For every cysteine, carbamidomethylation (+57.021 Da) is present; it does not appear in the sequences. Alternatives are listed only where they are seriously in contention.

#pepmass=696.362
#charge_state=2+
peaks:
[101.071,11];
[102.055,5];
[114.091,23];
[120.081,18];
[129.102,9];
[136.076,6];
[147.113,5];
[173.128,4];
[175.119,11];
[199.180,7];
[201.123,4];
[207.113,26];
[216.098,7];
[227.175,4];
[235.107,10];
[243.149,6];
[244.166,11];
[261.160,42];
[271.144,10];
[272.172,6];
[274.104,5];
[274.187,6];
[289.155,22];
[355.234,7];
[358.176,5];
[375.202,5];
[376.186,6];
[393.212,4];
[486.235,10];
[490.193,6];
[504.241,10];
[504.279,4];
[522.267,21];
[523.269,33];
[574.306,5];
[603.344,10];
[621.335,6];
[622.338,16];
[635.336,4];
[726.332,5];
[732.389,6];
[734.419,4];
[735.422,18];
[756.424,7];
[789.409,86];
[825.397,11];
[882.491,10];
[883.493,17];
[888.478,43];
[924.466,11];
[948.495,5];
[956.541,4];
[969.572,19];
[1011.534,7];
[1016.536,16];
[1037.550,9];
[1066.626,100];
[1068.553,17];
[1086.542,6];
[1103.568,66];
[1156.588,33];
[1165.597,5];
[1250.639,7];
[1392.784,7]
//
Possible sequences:
#1 (ac)-VFSQVGEVTEVR (75%)
#2 none of these (25%)
Precursor neutral mass: 1390.709 Da
Identified fragments: 789.409 (y7), 1103.568 (y10), 888.478 (y8), 261.160 (a2), 207.113 (internal FS-CO), 114.091 (a1), 289.155 (b2), 120.081 (imm. F), 1016.536 (y9), 175.119 (y1), 101.071 (imm. Q), 504.241 (b4), 271.144 (b2-H2O), 486.235 (b4-H2O), 235.107 (internal FS), 603.344 (y5), 1250.639 (y11), 216.098 (internal SQ), 732.389 (y6), 274.187 (y2), 376.186 (b3), 1086.542 (y10-NH3), 102.055 (imm. E), 358.176 (b3-H2O), 173.128 (internal VT-CO), 201.123 (internal VT), 504.279 (y4)

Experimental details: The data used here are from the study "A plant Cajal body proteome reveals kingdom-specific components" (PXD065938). Sampled organism(s): Nicotiana benthamiana. Sample details: material: leaf nuclear fractions and isolated Cajal bodies; extract: fluorescence-activated sorted nuclei and particles, crosslink reversed; method: label-free, Orbitrap Exploris 480, top20 HCD; pooled peak list. Protein digestion was performed with trypsin. Charge deconvolution was applied to those fragments whose charge was readable.